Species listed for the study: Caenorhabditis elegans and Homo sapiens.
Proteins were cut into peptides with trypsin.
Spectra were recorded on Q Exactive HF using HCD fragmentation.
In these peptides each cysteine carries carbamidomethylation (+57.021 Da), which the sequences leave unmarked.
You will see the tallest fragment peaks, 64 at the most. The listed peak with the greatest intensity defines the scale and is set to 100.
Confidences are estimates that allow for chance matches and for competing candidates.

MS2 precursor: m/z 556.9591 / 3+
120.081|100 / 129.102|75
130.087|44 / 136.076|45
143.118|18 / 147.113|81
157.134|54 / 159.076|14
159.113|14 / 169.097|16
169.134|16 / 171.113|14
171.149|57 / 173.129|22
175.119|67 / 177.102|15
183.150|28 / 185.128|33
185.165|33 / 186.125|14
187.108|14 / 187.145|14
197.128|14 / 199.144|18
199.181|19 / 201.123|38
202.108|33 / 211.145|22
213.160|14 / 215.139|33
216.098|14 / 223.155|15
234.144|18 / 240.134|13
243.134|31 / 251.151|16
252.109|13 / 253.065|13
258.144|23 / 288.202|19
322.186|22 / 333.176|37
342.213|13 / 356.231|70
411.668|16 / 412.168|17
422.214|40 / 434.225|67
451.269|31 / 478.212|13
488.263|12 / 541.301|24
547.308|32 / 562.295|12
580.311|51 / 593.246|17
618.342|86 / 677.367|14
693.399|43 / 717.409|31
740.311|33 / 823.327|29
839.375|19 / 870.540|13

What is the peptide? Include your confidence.
HNVAPVVLVFDEDSK (99%)

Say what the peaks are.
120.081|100 imm F / 129.102|75 y1-H2O
130.087|44 y1-NH3 / 136.076|45 ?
143.118|18 ? / 147.113|81 y1
157.134|54 ? / 159.076|14 ?
159.113|14 ? / 169.097|16 ?
169.134|16 ? / 171.113|14 ?
171.149|57 ? / 173.129|22 ?
175.119|67 ? / 177.102|15 ?
183.150|28 ? / 185.128|33 ?
185.165|33 ? / 186.125|14 ?
187.108|14 ? / 187.145|14 ?
197.128|14 ? / 199.144|18 ?
199.181|19 ? / 201.123|38 ?
202.108|33 ? / 211.145|22 ?
213.160|14 ? / 215.139|33 ?
216.098|14 ? / 223.155|15 ?
234.144|18 y2 / 240.134|13 ?
243.134|31 ? / 251.151|16 ?
252.109|13 b2 / 253.065|13 ?
258.144|23 ? / 288.202|19 ?
322.186|22 ? / 333.176|37 ?
342.213|13 ? / 356.231|70 ?
411.668|16 ? / 412.168|17 ?
422.214|40 b4 / 434.225|67 ?
451.269|31 ? / 478.212|13 y4
488.263|12 ? / 541.301|24 ?
547.308|32 ? / 562.295|12 ?
580.311|51 ? / 593.246|17 y5
618.342|86 b6 / 677.367|14 ?
693.399|43 ? / 717.409|31 b7
740.311|33 y6 / 823.327|29 ?
839.375|19 y7 / 870.540|13 ?